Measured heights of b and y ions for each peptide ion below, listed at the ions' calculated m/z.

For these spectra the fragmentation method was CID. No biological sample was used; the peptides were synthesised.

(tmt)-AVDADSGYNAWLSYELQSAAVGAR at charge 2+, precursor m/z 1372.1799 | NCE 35
• 400.2757=60 <b(2)+>
• 402.2459=10 <y(4)+>
• 473.2831=50 <y(5)+>
• 515.3027=600 <b(3)+>
• 544.3202=50 <y(6)+>
• 586.3398=90 <b(4)+>
• 631.3522=110 <y(7)+>
• 682.8621=40 <y(13)++>
• 701.3668=850 <b(5)+>
• 759.4108=120 <y(8)+>
• 775.9017=10 <y(14)++>
• 788.3987=130 <b(6)+>
• 845.4202=210 <b(7)+>
• 872.4948=370 <y(9)+>
• 978.4841=20 <y(18)++>
• 1001.5374=300 <y(10)+>
• 1008.4836=230 <b(8)+>
• 1022.0002=20 <y(19)++>
• 1079.5137=20 <y(20)++>
• 1115.0322=20 <y(21)++>
• 1122.5265=420 <b(9)+>
• 1164.6007=320 <y(11)+>
• 1172.5457=20 <y(22)++>
• 1193.5636=620 <b(10)+>
• 1222.0798=40 <y(23)++>
• 1251.6328=1000 <y(12)+>
• 1364.7168=30 <y(13)+>
• 1379.6429=230 <b(11)+>
• 1492.7269=430 <b(12)+>
• 1550.7961=500 <y(14)+>
• 1579.7590=90 <b(13)+>
• 1621.8333=320 <y(15)+>
• 1735.8762=280 <y(16)+>
• 1742.8224=40 <b(14)+>
• 1871.8649=170 <b(15)+>
• 1898.9396=90 <y(17)+>
• 1955.9611=160 <y(18)+>
• 1984.9490=70 <b(16)+>

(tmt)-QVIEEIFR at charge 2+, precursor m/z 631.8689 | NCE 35
• 322.1874=60 <y(2)+>
• 358.2288=410 <b(1)+>
• 435.2714=650 <y(3)+>
• 457.2972=370 <b(2)+>
• 564.3140=630 <y(4)+>
• 570.3813=270 <b(3)+>
• 693.3566=150 <y(5)+>
• 699.4238=770 <b(4)+>
• 806.4407=320 <y(6)+>
• 828.4664=1000 <b(5)+>
• 905.5091=610 <y(7)+>
• 941.5505=560 <b(6)+>
• 1088.6189=340 <b(7)+>

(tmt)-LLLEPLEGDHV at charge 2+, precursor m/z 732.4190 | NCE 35
• 255.1452=130 <y(2)+>
• 335.1638=10 <y(6)++>
• 343.2543=120 <b(1)+>
• 370.1721=20 <y(3)+>
• 427.1936=150 <y(4)+>
• 456.3383=150 <b(2)+>
• 556.2361=80 <y(5)+>
• 569.4224=200 <b(3)+>
• 669.3203=20 <y(6)+>
• 673.8795=1000 <b(10)++>
• 698.4650=870 <b(4)+>
• 766.3730=430 <y(7)+>
• 795.5178=40 <b(5)+>
• 895.4156=50 <y(8)+>
• 908.6018=210 <b(6)+>
• 1008.4996=90 <y(9)+>
• 1037.6444=390 <b(7)+>
• 1094.6659=80 <b(8)+>
• 1121.5837=110 <y(10)+>
• 1209.6929=740 <b(9)+>

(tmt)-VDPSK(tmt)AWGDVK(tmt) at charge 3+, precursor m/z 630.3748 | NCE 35
• 329.2386=90 <b(1)+>
• 376.2757=70 <y(1)+>
• 444.2656=1000 <b(2)+>
• 475.3441=440 <y(2)+>
• 493.3078=60 <b(5)++>
• 528.8263=100 <b(6)++>
• 590.3711=30 <y(3)+>
• 621.8660=30 <b(7)++>
• 647.3926=110 <y(4)+>
• 650.3767=40 <b(8)++>
• 674.9031=20 <y(8)++>
• 707.8902=260 <b(9)++>
• 723.4294=820 <y(9)++>
• 757.4244=50 <b(10)++>
• 780.9429=60 <y(10)++>
• 833.4719=70 <y(5)+>
• 904.5090=40 <y(6)+>

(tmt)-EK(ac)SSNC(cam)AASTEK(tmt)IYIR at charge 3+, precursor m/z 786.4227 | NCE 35
• 265.1628=30 <b(2)++>
• 282.6788=20 <y(4)++>
• 288.2030=50 <y(2)+>
• 308.6788=30 <b(3)++>
• 352.1948=10 <b(4)++>
• 359.2128=270 <b(1)+>
• 409.2163=70 <b(5)++>
• 451.2664=210 <y(3)+>
• 461.3078=440 <y(5)++>
• 489.2316=620 <b(6)++>
• 524.7502=70 <b(7)++>
• 525.8291=80 <y(6)++>
• 529.3184=520 <b(2)+>
• 560.2687=110 <b(8)++>
• 564.3504=190 <y(4)+>
• 576.3529=140 <y(7)++>
• 603.7847=10 <b(9)++>
• 616.3503=370 <b(3)+>
• 619.8690=240 <y(8)++>
• 654.3086=20 <b(10)++>
• 655.3875=220 <y(9)++>
• 690.9061=150 <y(10)++>
• 703.3824=220 <b(4)+>
• 718.8299=50 <b(11)++>
• 770.9214=460 <y(11)++>
• 817.4253=320 <b(5)+>
• 827.9429=90 <y(12)++>
• 871.4589=270 <y(13)++>
• 897.4588=890 <b(12)++>
• 914.9749=300 <y(14)++>
• 921.6083=270 <y(5)+>
• 954.0009=850 <b(13)++>
• 977.4559=180 <b(6)+>
• 1000.0276=840 <y(15)++>
• 1035.5325=1000 <b(14)++>
• 1048.4930=240 <b(7)+>
• 1050.6509=210 <y(6)+>
• 1092.0746=880 <b(15)++>
• 1119.5302=220 <b(8)+>
• 1151.6986=140 <y(7)+>
• 1206.5623=110 <b(9)+>
• 1238.7306=270 <y(8)+>
• 1307.6099=30 <b(10)+>
• 1309.7677=190 <y(9)+>
• 1380.8048=80 <y(10)+>
• 1436.6525=160 <b(11)+>
• 1540.8354=30 <y(11)+>
• 1654.8784=20 <y(12)+>
• 1828.9425=20 <y(14)+>

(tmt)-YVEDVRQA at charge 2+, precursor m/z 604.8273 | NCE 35
• 393.2336=40 <b(1)+>
• 473.2831=900 <y(4)+>
• 492.3019=30 <b(2)+>
• 496.2741=110 <b(6)++>
• 560.3034=70 <b(7)++>
• 588.3100=30 <y(5)+>
• 621.3445=30 <b(3)+>
• 717.3526=10 <y(6)+>
• 736.3715=1000 <b(4)+>
• 816.4210=30 <y(7)+>
• 835.4399=30 <b(5)+>

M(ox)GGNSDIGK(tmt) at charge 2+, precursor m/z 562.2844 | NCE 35
• 205.0641=40 <b(2)+>
• 262.0856=30 <b(3)+>
• 331.2077=10 <y(4)++>
• 376.2757=240 <y(1)+>
• 431.7452=10 <y(6)++>
• 433.2972=1000 <y(2)+>
• 460.2560=10 <y(7)++>
• 463.1606=70 <b(5)+>
• 488.7667=20 <y(8)++>
• 546.3813=370 <y(3)+>
• 578.1875=120 <b(6)+>
• 661.4082=220 <y(4)+>
• 691.2715=200 <b(7)+>
• 748.4402=210 <y(5)+>
• 862.4832=70 <y(6)+>
• 919.5046=30 <y(7)+>
• 976.5261=10 <y(8)+>

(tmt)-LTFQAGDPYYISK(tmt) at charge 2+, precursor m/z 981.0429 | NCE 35
• 343.2543=40 <b(1)+>
• 376.2757=60 <y(1)+>
• 444.3019=60 <b(2)+>
• 463.3078=130 <y(2)+>
• 576.3918=80 <y(3)+>
• 591.3704=70 <b(3)+>
• 719.4290=160 <b(4)+>
• 739.4551=90 <y(4)+>
• 790.4661=120 <b(5)+>
• 847.4875=50 <b(6)+>
• 902.5185=30 <y(5)+>
• 962.5145=970 <b(7)+>
• 999.5712=1000 <y(6)+>
• 1114.5981=40 <y(7)+>
• 1171.6196=110 <y(8)+>
• 1222.6306=40 <b(9)+>
• 1242.6567=90 <y(9)+>
• 1370.7153=30 <y(10)+>
• 1385.6938=50 <b(10)+>
• 1498.7780=50 <b(11)+>
• 1517.7838=40 <y(11)+>
• 1585.8099=20 <b(12)+>
• 1618.8314=50 <y(12)+>

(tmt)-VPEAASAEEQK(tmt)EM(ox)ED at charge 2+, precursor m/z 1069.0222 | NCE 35
• 329.2386=500 <b(1)+>
• 410.1228=20 <y(3)+>
• 426.2914=20 <b(2)+>
• 555.3340=270 <b(3)+>
• 626.3711=170 <b(4)+>
• 697.4082=200 <b(5)+>
• 720.8217=10 <y(10)++>
• 756.3403=30 <y(11)++>
• 784.4402=140 <b(6)+>
• 791.8588=20 <y(12)++>
• 799.9431=320 <b(11)++>
• 855.4774=150 <b(7)+>
• 856.3801=40 <y(13)++>
• 864.4644=750 <b(12)++>
• 896.4233=260 <y(5)+>
• 904.9065=680 <y(14)++>
• 937.9821=110 <b(13)++>
• 984.5200=270 <b(8)+>
• 1002.5034=680 <b(14)++>
• 1024.4818=150 <y(6)+>
• 1113.5625=250 <b(9)+>
• 1153.5244=170 <y(7)+>
• 1241.6211=120 <b(10)+>
• 1282.5670=140 <y(8)+>
• 1353.6041=140 <y(9)+>
• 1440.6362=210 <y(10)+>
• 1511.6733=130 <y(11)+>
• 1582.7104=160 <y(12)+>
• 1598.8790=20 <b(11)+>
• 1711.7531=10 <y(13)+>
• 1727.9216=60 <b(12)+>
• 1808.8058=1000 <y(14)+>

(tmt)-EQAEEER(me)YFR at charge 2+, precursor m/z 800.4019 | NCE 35
• 322.1874=50 <y(2)+>
• 359.2128=220 <b(1)+>
• 392.7086=30 <y(5)++>
• 457.2299=20 <y(6)++>
• 485.2507=170 <y(3)+>
• 487.2714=200 <b(2)+>
• 521.7513=20 <y(7)++>
• 557.2698=30 <y(8)++>
• 558.3085=270 <b(3)+>
• 621.2991=460 <y(9)++>
• 639.8118=120 <b(8)++>
• 655.3674=450 <y(4)+>
• 687.3511=720 <b(4)+>
• 713.3460=520 <b(9)++>
• 784.4100=1000 <y(5)+>
• 816.3937=740 <b(5)+>
• 913.4526=260 <y(6)+>
• 945.4363=780 <b(6)+>
• 1042.4952=60 <y(7)+>
• 1113.5323=60 <y(8)+>
• 1115.5530=90 <b(7)+>
• 1241.5909=100 <y(9)+>
• 1278.6163=40 <b(8)+>
• 1425.6848=280 <b(9)+>

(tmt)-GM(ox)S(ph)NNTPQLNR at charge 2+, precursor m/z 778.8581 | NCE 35
• 287.1917=20 <b(1)+>
• 289.1619=50 <y(2)+>
• 402.2459=90 <y(3)+>
• 434.2271=40 <b(2)+>
• 530.3045=20 <y(4)+>
• 601.2254=30 <b(3)+>
• 627.3573=1000 <y(5)+>
• 635.7659=10 <y(10)++>
• 715.2684=180 <b(4)+>
• 728.4050=240 <y(6)+>
• 829.3113=130 <b(5)+>
• 842.4479=90 <y(7)+>
• 930.3589=140 <b(6)+>
• 956.4908=450 <y(8)+>
• 1123.4891=30 <y(9)+>
• 1155.4703=60 <b(8)+>
• 1268.5543=50 <b(9)+>
• 1270.5245=10 <y(10)+>
• 1382.5973=80 <b(10)+>

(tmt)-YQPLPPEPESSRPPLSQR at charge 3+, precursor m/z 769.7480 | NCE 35
• 393.2336=130 <b(1)+>
• 470.7698=10 <y(8)++>
• 514.2858=120 <y(9)++>
• 521.2921=250 <b(2)+>
• 600.3464=10 <y(5)+>
• 618.3448=100 <b(3)+>
• 627.3335=1000 <y(11)++>
• 691.8548=10 <y(12)++>
• 697.3992=190 <y(6)+>
• 731.4290=350 <b(4)+>
• 740.3812=50 <y(13)++>
• 788.9075=100 <y(14)++>
• 805.9224=150 <b(12)++>
• 845.4496=30 <y(15)++>
• 893.9760=580 <y(16)++>
• 940.5323=10 <y(8)+>
• 958.0052=70 <y(17)++>
• 1003.0333=20 <b(16)++>
• 1027.5643=20 <y(9)+>
• 1054.5770=310 <b(7)+>
• 1067.0625=80 <b(17)++>
• 1253.6597=10 <y(11)+>
• 1280.6724=30 <b(9)+>

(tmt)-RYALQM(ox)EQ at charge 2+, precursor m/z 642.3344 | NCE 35
• 276.1190=20 <y(2)+>
• 367.2315=10 <b(4)++>
• 386.2713=110 <b(1)+>
• 423.1544=90 <y(3)+>
• 431.2608=150 <b(5)++>
• 504.7785=170 <b(6)++>
• 549.3347=50 <b(2)+>
• 551.2130=60 <y(4)+>
• 569.2999=1000 <b(7)++>
• 620.3718=180 <b(3)+>
• 664.2971=30 <y(5)+>
• 733.4558=160 <b(4)+>
• 735.3342=20 <y(6)+>
• 861.5144=150 <b(5)+>
• 898.3975=60 <y(7)+>
• 1008.5498=70 <b(6)+>
• 1137.5924=80 <b(7)+>

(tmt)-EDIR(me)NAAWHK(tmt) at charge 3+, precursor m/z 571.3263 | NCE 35
• 257.1710=20 <y(2)++>
• 350.2106=20 <y(3)++>
• 359.2128=30 <b(1)+>
• 376.2757=100 <y(1)+>
• 379.2239=20 <b(4)++>
• 436.2454=10 <b(5)++>
• 471.7639=20 <b(6)++>
• 474.2397=780 <b(2)+>
• 478.2692=30 <y(6)++>
• 507.2825=30 <b(7)++>
• 513.3347=80 <y(2)+>
• 563.3276=80 <y(7)++>
• 587.3238=10 <b(3)+>
• 600.3221=40 <b(8)++>
• 619.8696=1000 <y(8)++>
• 668.8516=60 <b(9)++>
• 677.3831=60 <y(9)++>
• 699.4139=40 <y(3)+>
• 770.4510=40 <y(4)+>
• 841.4882=20 <y(5)+>
• 955.5311=20 <y(6)+>